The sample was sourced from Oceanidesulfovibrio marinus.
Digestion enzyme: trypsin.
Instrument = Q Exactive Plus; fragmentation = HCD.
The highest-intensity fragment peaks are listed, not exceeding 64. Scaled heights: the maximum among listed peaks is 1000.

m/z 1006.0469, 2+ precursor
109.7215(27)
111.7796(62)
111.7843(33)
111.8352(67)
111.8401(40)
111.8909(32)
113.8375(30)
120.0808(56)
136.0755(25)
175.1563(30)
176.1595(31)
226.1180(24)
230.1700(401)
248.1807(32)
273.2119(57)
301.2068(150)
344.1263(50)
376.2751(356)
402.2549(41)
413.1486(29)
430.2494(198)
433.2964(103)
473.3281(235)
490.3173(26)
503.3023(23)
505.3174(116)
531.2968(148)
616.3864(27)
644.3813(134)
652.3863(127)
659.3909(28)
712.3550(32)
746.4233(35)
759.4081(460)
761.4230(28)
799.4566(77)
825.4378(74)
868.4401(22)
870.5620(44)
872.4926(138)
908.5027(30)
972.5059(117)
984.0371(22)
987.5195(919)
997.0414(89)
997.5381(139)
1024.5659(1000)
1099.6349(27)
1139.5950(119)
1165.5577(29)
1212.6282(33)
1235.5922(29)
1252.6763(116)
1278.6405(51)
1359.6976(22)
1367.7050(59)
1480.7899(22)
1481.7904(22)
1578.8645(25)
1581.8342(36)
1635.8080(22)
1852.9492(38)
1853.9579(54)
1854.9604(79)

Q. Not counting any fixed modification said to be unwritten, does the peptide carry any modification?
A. Yes, it bears a TMT 6/10/11-plex tag on the N-terminus and a TMT 6/10/11-plex tag on K13.

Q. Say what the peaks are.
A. 376.28 y1 +K(+229.16), 505.32 y2 +E, 652.39 y3 +F, 799.46 y4 +F, 1024.57 y6 +PQ, 1139.60 y7 +D, 1252.68 y8 +I, 1367.71 y9 +D, 1480.79 y10 +L, 1581.83 y11 +T, 301.21 b1 +(+229.16)-A, 430.25 b2 +E, 531.30 b3 +T, 644.38 b4 +L, 759.41 b5 +D, 872.49 b6 +I, 987.52 b7 +D, 1212.63 b9 +PQ, 1359.70 b10 +F, 1635.81 b12 +FE, 273.21 a1, 402.25 a2, 503.30 a3, 616.39 a4, 997.04 p-H2O++, 997.54 p-NH3++, 226.12 int(PQ), 120.08 Imm-F, 230.17 intact tag, 1481.79 y10 13C

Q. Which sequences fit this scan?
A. (+229.16)-AETLDIDPQFFEK(+229.16)
Match confidence: 99%

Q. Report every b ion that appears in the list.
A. b1, b2, b3, b4, b5, b6, b7, b9, b10 and b12.